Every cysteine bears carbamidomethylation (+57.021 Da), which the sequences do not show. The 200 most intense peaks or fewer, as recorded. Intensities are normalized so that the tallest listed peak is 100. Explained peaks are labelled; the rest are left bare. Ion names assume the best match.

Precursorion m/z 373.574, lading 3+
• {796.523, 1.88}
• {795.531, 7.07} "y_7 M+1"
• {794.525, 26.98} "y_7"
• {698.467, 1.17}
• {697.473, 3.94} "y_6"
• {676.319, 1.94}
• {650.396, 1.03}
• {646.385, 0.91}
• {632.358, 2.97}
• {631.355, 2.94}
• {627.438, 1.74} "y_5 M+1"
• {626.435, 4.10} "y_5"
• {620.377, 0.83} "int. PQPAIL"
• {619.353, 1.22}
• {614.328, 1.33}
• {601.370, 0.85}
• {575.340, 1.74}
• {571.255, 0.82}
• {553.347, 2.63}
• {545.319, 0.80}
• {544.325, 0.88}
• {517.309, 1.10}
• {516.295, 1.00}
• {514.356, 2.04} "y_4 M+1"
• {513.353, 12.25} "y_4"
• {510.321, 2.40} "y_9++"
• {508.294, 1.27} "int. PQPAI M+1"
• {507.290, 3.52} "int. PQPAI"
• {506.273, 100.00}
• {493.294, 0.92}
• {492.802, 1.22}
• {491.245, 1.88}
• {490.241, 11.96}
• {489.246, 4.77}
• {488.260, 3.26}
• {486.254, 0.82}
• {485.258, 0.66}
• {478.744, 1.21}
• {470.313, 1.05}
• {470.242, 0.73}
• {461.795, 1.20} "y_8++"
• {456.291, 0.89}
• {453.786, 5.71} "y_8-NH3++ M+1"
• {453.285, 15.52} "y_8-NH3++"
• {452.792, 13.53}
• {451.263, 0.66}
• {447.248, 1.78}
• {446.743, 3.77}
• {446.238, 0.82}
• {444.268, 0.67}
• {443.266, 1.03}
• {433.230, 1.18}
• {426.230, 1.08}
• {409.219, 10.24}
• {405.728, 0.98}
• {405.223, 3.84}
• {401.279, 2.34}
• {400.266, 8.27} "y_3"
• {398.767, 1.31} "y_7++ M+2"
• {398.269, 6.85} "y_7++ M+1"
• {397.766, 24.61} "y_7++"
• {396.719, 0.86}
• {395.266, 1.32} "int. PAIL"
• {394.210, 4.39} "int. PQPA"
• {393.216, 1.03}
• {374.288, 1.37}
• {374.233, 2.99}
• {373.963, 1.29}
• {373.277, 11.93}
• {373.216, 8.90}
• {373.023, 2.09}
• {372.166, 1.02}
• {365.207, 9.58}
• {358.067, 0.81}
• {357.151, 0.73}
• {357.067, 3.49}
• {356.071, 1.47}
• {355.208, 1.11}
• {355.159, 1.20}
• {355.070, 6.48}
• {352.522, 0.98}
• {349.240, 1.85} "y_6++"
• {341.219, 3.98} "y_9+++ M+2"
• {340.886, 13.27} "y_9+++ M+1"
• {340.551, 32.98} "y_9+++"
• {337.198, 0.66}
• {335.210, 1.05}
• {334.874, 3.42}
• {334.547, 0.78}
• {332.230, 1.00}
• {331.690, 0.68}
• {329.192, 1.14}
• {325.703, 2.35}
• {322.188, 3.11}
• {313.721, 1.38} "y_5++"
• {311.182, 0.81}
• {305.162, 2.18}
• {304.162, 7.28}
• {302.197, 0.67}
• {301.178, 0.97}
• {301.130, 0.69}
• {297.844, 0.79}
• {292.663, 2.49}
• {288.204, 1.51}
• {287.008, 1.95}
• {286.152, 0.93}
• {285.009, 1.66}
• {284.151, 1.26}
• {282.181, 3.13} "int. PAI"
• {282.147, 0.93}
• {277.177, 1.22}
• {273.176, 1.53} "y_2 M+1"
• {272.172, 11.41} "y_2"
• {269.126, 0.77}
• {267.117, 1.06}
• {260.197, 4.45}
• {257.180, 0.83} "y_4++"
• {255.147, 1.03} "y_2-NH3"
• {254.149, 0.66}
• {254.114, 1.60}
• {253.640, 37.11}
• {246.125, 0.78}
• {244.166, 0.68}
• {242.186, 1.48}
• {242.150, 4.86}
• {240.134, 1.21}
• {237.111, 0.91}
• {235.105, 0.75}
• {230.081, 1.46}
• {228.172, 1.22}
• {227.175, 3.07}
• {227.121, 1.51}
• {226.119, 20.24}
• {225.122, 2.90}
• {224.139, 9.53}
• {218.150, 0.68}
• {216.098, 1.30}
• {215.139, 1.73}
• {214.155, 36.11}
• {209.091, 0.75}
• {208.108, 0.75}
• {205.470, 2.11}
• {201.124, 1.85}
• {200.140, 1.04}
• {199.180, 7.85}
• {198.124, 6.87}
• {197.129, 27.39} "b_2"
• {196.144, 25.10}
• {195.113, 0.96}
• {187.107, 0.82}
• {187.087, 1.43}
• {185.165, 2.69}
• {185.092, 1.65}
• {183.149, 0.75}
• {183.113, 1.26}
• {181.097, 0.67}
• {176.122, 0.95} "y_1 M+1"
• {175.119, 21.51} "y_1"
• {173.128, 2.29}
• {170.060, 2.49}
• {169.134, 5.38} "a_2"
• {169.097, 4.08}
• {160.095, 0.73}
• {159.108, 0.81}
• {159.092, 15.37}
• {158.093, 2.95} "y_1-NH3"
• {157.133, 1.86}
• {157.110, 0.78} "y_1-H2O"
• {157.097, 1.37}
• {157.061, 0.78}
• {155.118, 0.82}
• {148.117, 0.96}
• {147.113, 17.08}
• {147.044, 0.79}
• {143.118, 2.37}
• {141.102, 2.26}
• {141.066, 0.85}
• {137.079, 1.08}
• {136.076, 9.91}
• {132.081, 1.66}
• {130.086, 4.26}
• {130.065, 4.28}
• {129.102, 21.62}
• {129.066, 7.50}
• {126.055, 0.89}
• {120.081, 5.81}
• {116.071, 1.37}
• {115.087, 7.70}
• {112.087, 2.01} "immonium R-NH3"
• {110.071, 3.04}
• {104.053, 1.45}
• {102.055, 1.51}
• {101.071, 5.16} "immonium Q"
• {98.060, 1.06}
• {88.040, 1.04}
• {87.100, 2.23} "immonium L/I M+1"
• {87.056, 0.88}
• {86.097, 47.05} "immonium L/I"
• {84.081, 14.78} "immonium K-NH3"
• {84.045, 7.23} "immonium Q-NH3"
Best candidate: VPQPAILKPR
Certainty: very high
Molecular formula: C52H91N15O12; Theoretical neutral mass: 1117.6972 Da; Bonds covered: 9 of 9; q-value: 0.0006; From protein: DNA-directed RNA polymerase II subunit RPB1 (POLR2A, P24928); Residues: 574-583; Neutral mass: 1117.700 Da; Order not shown by the fragments: none

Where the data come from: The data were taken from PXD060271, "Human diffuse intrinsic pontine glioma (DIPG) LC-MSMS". The origin of the sample is Homo sapiens. The digest was prepared with trypsin. Instrument: Q Exactive HF; fragmentation: HCD.